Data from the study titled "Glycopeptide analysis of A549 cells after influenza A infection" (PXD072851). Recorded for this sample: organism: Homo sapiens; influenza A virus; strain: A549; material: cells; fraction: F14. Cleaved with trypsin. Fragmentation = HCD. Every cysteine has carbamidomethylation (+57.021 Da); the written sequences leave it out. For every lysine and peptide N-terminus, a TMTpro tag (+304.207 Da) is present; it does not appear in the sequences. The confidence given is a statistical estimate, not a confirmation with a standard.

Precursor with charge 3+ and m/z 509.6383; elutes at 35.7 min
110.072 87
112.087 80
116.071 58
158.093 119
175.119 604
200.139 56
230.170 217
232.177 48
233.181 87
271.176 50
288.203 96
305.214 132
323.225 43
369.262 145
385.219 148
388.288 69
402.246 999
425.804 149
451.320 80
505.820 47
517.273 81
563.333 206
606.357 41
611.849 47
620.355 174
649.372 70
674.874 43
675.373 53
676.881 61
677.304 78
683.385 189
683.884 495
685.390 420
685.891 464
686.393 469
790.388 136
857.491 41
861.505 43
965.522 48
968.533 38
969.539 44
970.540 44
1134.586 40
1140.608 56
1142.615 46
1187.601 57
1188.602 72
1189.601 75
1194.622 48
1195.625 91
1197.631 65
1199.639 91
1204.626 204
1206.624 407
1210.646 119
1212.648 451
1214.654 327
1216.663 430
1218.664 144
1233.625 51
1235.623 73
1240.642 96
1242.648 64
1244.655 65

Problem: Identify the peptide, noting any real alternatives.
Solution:
1) KLCDNLR (very strong)

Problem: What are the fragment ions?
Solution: [(112.09, "R-NH3 immonium"), (158.09, "y1-NH3"), (175.12, "y1"), (271.18, "y2-NH3"), (288.20, "y2"), (305.21, "tag ion"), (369.26, "b1^2+"), (385.22, "y3-NH3"), (402.25, "y3"), (425.80, "b2^2+"), (505.82, "b3^2+"), (517.27, "y4"), (563.33, "b4^2+"), (620.36, "b5^2+"), (677.30, "y5"), (790.39, "y6")]

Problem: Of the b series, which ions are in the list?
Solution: b1, b2, b3, b4 and b5.